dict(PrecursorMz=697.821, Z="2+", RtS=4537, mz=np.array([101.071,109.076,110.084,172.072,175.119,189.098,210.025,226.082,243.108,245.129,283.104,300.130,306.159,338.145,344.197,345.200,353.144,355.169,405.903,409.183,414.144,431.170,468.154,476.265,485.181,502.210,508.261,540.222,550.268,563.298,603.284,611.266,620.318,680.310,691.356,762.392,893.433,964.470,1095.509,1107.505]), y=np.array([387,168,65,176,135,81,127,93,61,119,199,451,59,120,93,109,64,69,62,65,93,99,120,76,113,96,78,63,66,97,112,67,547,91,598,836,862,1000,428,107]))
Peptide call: GNQMAMAAGSAVMR - high
Modifications: none; Chemical formula: C54H95N19O18S3; Explained intensity: 76%; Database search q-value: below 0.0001; Protein match: L-2,4-diaminobutyrate:2-ketoglutarate 4-aminotransferase, PvdH (pvdH, Q9I168); Protein's organism: Pseudomonas aeruginosa; Precursor neutral mass: 1393.627 Da
Marked peaks:
175.12,y1+
306.16,y2+
476.27,y4+
563.30,y5+
620.32,y6+
691.36,y7+
762.39,y8+
893.43,y9+
964.47,y10+
1095.51,y11+
172.07,b2+
300.13,b3+
431.17,b4+
502.21,b5+
283.10,b3-NH3+
414.14,b4-NH3+
485.18,b5-NH3+
243.11,int NQ
101.07,Q immonium

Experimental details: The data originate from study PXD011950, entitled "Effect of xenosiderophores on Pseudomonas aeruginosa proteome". Organism of origin: Pseudomonas aeruginosa PAO1. Sample conditions: strain: PAO1; material: cell lysate; medium: iron-starvation medium. Proteolysis was carried out with trypsin. Measurements were performed with Q Exactive as the instrument.